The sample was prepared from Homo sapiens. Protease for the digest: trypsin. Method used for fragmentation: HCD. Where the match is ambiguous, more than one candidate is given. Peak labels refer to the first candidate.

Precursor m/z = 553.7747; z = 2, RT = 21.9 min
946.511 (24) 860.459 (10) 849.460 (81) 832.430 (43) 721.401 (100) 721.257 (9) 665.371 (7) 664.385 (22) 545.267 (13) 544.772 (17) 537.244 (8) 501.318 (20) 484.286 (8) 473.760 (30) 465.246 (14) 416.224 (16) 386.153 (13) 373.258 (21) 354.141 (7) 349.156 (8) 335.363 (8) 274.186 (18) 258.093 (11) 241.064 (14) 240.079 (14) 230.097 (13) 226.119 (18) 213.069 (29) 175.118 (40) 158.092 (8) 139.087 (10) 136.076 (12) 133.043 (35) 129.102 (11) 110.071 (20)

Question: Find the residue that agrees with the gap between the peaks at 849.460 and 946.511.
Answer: Taking the difference yields 97.051, in agreement with proline (P), residue mass 97.053.

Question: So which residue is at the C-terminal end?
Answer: R, that is, arginine.

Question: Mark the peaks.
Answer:
175.12,y1 +R
274.19,y2 +V
373.26,y3 +V
501.32,y4 +Q
664.39,y5 +Y
721.40,y6 +G
849.46,y7 +Q
946.51,y8 +P
473.76,y8^2+
258.09,b2 +C[Carbamidomethyl]P
386.15,b3 +Q
158.09,y1-NH3
484.29,y4-NH3
832.43,y7-NH3
465.25,y8-NH3^2+
240.08,b2-H2O
133.04,a1
230.10,a2
544.77,precursor-H2O^2+
545.27,precursor-NH3^2+
226.12,internal PQ
136.08,Y immonium

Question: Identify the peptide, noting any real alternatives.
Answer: C[Carbamidomethyl]PQGYQVVR 0.99

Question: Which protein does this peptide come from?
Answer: EGF-containing fibulin-like extracellular matrix protein 1 (EFEMP1, Q12805), residues 320 to 328.

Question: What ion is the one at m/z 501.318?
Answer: That peak, m/z 501.318, is y4: the last 4 residues (QVVR), charge 1+.